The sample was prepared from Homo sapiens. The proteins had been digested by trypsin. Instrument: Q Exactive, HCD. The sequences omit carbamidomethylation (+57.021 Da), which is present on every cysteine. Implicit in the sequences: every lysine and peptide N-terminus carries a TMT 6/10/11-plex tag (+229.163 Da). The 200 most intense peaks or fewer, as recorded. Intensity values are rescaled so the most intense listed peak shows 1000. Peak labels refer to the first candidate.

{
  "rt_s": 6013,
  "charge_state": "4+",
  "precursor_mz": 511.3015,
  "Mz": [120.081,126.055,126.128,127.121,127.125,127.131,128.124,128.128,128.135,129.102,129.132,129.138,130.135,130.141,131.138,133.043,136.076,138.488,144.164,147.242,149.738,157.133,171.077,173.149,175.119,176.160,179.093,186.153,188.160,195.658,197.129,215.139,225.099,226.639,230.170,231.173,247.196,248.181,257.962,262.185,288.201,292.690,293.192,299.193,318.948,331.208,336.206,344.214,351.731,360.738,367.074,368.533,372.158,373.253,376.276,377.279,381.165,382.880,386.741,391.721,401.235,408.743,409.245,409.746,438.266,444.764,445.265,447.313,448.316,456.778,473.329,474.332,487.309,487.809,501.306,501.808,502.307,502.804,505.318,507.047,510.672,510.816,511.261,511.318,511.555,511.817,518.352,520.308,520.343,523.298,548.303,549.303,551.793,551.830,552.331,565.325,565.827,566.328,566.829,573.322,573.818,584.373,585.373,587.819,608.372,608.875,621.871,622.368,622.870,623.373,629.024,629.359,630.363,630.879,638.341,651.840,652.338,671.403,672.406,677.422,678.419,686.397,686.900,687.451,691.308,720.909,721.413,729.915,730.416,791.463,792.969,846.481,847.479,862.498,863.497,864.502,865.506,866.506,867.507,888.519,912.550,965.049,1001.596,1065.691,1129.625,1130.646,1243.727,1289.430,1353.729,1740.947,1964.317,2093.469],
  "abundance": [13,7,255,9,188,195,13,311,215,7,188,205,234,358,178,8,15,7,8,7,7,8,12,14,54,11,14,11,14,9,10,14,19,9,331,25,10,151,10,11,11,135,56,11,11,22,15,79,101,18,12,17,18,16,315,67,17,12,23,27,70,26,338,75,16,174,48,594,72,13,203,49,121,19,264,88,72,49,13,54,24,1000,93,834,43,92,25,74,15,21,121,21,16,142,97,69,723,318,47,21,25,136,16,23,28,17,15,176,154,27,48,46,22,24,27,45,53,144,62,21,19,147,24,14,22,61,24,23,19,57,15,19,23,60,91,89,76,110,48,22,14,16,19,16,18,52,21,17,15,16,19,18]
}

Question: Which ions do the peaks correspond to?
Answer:
- 376.28: y1
- 447.31: y2
- 584.37: y3
- 292.69: y3 2+
- 671.40: y4
- 336.21: y4 2+
- 912.55: y6
- 456.78: y6 2+
- 351.73: b2 2+
- 409.25: b3 2+
- 888.52: b4
- 444.76: b4 2+
- 1001.60: b5
- 501.31: b5 2+
- 1130.65: b6
- 565.83: b6 2+
- 1243.73: b7
- 622.37: b7 2+
- 686.40: b8 2+
- 729.92: b9 2+
- 391.72: y5-NH3 2+
- 720.91: b9-H2O 2+
- 507.05: parent-NH3 4+
- 225.10: internal-SH
- 230.17: tag ion
- 126.13: reporter ion
- 127.12: reporter ion
- 127.13: reporter ion
- 127.13: reporter ion
- 128.12: reporter ion
- 128.13: reporter ion
- 128.14: reporter ion
- 129.13: reporter ion
- 129.14: reporter ion
- 130.14: reporter ion
- 130.14: reporter ion
- 131.14: reporter ion
- 231.17: tag ion isotope
- 293.19: y3 2+ isotope
- 377.28: y1 isotope
- 409.75: b3 2+ isotope
- 445.27: b4 2+ isotope
- 448.32: y2 isotope
- 501.81: b5 2+ isotope
- 502.31: b5 2+ 2nd isotope
- 566.33: b6 2+ isotope
- 566.83: b6 2+ 2nd isotope
- 585.37: y3 isotope
- 622.87: b7 2+ isotope
- 623.37: b7 2+ 2nd isotope
- 672.41: y4 isotope
- 686.90: b8 2+ isotope
- 721.41: b9-H2O 2+ isotope
- 730.42: b9 2+ isotope

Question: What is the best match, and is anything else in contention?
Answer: KDDALELQSHAK (0.99)

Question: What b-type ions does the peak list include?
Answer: b2, b3, b4, b5, b6, b7, b8 and b9.

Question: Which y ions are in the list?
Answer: y1, y2, y3, y4 and y6.

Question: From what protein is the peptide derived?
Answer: A-kinase anchor protein 12 (AKAP12, Q02952), residues 1316 to 1327.